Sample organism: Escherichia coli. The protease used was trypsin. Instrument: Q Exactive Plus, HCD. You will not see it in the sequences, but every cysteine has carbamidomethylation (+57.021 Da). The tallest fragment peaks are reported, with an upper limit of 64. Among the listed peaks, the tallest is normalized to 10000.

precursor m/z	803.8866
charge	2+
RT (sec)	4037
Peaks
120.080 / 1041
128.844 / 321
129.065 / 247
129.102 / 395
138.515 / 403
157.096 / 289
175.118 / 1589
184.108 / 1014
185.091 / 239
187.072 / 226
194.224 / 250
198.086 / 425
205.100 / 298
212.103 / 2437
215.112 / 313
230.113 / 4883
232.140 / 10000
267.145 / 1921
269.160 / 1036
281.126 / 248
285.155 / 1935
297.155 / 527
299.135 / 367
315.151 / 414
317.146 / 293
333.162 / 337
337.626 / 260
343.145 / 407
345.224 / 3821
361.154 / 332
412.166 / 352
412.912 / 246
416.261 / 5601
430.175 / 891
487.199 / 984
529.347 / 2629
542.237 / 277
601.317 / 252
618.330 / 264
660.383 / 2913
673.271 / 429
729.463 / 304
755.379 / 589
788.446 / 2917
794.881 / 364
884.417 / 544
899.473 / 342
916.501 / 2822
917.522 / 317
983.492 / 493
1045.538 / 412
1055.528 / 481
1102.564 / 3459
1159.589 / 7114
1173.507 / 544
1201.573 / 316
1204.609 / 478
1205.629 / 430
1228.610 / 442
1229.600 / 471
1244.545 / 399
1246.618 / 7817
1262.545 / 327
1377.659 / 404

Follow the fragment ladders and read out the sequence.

The neutral mass of the precursor (m/z 803.8866, 2+) is 1605.759 Da.

y series, read from the C-terminus, beginning at water plus a proton (19.018):
y1 175.118: +156.100 = R
y2 232.140: +57.022 = G
y3 345.224: +113.084 = L/I
y4 416.261: +71.037 = A
y5 529.347: +113.086 = L/I
y6 660.383: +131.036 = M
y7 788.446: +128.063 = Q
y8 916.501: +128.055 = Q
y9 1045.538: +129.037 = E
y10 1102.564: +57.026 = G
y11 1159.589: +57.025 = G
y12 1246.618: +87.029 = S
y13 1377.659: +131.041 = M
How far from the last y ion to MH+? 229.11 = a gap (could be Q + T, in either order)

b series, N-terminal residue first, counted from a proton (1.007):
b ion 129.065: +128.058 = a gap (could be Q, or A + G, in either order)
b ion 230.113: +101.048 = T
b ion 361.154: +131.041 = M
b ion 1262.545: +901.391 = an unresolved gap
Gap from the last b ion to MH+ - H2O: 326.21 = an unresolved gap

Result: [128.058]TMSGGEQQMLALGR, incomplete where a mass is shown. Read L as L or I.

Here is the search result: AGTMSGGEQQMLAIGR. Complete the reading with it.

128.058 = AG (calculated 128.059)
Its calculated mass is 1605.760 Da, and the precursor gives 1605.759.

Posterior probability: 0.99
Assignments: 129.065 is b2, 175.118 is y1, 187.072 is GE internal, 212.103 is b3-H2O, 215.112 is y2-NH3, 230.113 is b3, 232.140 is y2, 343.145 is b4-H2O, 345.224 is y3, 361.154 is b4, 416.261 is y4, 430.175 is b5-H2O, 487.199 is b6-H2O, 529.347 is y5, 660.383 is y6, 788.446 is y7, 794.881 is prec-H2O²⁺, 899.473 is y8-NH3, 916.501 is y8, 1045.538 is y9, 1102.564 is y10, 1159.589 is y11, 1173.507 is b12-H2O, 1228.610 is y12-H2O, 1229.600 is y12-NH3, 1244.545 is b13-H2O, 1246.618 is y12, 1262.545 is b13, 1377.659 is y13